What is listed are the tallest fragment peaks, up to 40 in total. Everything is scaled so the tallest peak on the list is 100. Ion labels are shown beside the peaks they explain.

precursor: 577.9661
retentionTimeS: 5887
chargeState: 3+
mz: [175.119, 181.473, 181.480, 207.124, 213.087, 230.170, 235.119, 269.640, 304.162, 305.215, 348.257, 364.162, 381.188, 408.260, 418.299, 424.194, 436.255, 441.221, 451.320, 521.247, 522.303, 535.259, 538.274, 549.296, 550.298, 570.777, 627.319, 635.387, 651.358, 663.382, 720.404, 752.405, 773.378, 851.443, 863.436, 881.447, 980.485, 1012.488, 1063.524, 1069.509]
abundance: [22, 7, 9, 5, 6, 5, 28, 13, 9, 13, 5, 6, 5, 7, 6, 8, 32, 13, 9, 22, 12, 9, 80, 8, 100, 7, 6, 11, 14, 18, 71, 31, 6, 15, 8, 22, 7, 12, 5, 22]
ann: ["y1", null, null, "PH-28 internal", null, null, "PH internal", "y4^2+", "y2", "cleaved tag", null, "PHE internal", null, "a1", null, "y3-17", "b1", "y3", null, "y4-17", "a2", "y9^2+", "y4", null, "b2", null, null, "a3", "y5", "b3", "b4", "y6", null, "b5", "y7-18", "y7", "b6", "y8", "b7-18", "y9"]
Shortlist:
#1 (tmtpro)-MNIGMETLPHER 0.99
PTMs: a TMTpro tag on the N-terminus
Calculated mass: 1730.8769 Da
Precursor mass error: -0.2 ppm
Matched intensity: 89%
Backbone bonds with an ion: 11 of 11
Observed mass: 1730.876 Da

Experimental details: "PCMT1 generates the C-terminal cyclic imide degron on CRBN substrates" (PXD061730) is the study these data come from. Organisms in this study: Homo sapiens and Mus musculus. The sample: run type: fraction series; material: hippocampus; tmt channels: wild type and Crbn knockout mice (4 each); fraction: 7. The digest was prepared with trypsin. The instrument was Orbitrap Eclipse, and the fragmentation method was HCD.